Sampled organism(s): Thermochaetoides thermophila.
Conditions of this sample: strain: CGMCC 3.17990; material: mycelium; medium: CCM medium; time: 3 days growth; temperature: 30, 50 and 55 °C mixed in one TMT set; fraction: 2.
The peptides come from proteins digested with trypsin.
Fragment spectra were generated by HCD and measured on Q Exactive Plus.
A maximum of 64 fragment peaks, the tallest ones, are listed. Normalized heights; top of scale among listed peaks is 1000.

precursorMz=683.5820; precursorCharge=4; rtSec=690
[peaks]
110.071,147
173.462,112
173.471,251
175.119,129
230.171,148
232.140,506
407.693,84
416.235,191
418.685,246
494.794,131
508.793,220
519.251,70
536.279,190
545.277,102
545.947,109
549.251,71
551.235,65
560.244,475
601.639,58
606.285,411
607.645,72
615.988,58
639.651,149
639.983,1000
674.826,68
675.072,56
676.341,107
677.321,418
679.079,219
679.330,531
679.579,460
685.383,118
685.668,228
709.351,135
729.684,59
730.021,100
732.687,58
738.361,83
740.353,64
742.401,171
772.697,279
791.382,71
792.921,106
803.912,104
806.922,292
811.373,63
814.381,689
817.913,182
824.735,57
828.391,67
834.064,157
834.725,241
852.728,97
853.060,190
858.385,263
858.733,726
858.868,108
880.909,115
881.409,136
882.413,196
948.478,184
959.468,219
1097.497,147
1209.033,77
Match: (tmt)-ADENK(tmt)PAANNEPADHASASEGR with a sodium ion in place of a proton (+21.982 Da) (unlocalised) - 90%
Organism: Chaetomium thermophilum
Annotation: 175.119 [y1]; 232.140 [y2]; 519.251 [y5]; 606.285 [y6]; 677.321 [y7]; 814.381 [y8]; 407.693 [y8++]; 1097.497 [y11]; 549.251 [y11++]; 729.684 [y19+++]; 772.697 [y20+++]; 416.235 [b2]; 545.277 [b3]; 508.793 [b5++]; 685.383 [b9++]; 742.401 [b10++]; 817.913 [b11++]; 959.468 [b14++]; 685.668 [b15+++]; 709.351 [b16+++]; 738.361 [b17+++]; 834.064 [b20+++]; 853.060 [b21+++]; 679.079 [parent-H2O++++]; 679.330 [parent-NH3++++]; 110.071 [imm(H)]; 230.171 [cleaved tag]; 679.579 [parent-NH3++++ iso1]; 730.021 [y19+++ iso1]